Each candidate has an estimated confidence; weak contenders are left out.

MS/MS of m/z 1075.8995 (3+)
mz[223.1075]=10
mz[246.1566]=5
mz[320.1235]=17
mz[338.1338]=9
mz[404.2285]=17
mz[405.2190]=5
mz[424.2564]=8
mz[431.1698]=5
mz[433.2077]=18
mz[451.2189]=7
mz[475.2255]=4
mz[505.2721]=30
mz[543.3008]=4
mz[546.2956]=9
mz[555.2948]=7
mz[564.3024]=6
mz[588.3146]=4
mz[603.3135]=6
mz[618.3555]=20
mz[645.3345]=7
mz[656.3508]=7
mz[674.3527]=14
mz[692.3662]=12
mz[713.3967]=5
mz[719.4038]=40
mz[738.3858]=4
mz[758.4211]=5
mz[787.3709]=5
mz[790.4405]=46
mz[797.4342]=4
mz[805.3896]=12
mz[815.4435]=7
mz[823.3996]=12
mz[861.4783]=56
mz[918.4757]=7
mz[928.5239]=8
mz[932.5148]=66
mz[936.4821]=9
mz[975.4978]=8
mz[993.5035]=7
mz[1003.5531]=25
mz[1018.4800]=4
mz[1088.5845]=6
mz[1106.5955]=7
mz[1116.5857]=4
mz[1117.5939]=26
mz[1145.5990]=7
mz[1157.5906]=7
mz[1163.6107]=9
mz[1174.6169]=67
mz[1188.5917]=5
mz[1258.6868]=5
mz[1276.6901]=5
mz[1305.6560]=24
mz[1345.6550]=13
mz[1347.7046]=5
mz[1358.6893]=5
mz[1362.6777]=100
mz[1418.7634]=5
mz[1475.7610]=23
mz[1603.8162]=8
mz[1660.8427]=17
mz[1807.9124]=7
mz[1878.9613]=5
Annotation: y2 246.16, y4 404.23, y5 505.27, y6 618.36, y7 719.40, y8 790.44, y9 861.48, y10 932.51, y11 1003.55, y12 1117.59, y13 1174.62, y14 1305.66, y15 1362.68, y16 1475.76, y16²⁺ 738.39, y18 1603.82, y19 1660.84, y20 1807.91, y21 1878.96, y22²⁺ 975.50, y26²⁺ 1145.60, b3 338.13, b4 451.22, b5 564.30, b7 692.37, b8 823.40, b9 936.48, b10 993.50, b11 1106.60, b12 1163.61, b13 1276.69, b15 1418.76, y13-NH3 1157.59, y15-NH3 1345.66, b3-H2O 320.12, b4-H2O 433.21, b5-H2O 546.30, b6-H2O 603.31, b7-H2O 674.35, b8-H2O 805.39, b9-H2O 918.48, b11-H2O 1088.58, b13-H2O 1258.69, a2 223.11
Proposed peptides:
1. SYSILGAMIGLGIAAFGGAIGMGNAAAATITGTAR: confident, 99%
PTMs: none
Molecular formula: C141H233N39O43S2
Monoisotopic mass: 3224.6686 Da
Mass error: +2.5 ppm
Matched intensity: 88%
Source protein: ATP synthase subunit c (atpE, P56087)
Protein's organism: Helicobacter pylori
Measured neutral mass: 3224.677 Da

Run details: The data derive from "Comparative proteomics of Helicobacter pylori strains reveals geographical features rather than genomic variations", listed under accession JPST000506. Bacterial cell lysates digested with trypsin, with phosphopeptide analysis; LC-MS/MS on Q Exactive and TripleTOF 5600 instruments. The digestion used trypsin.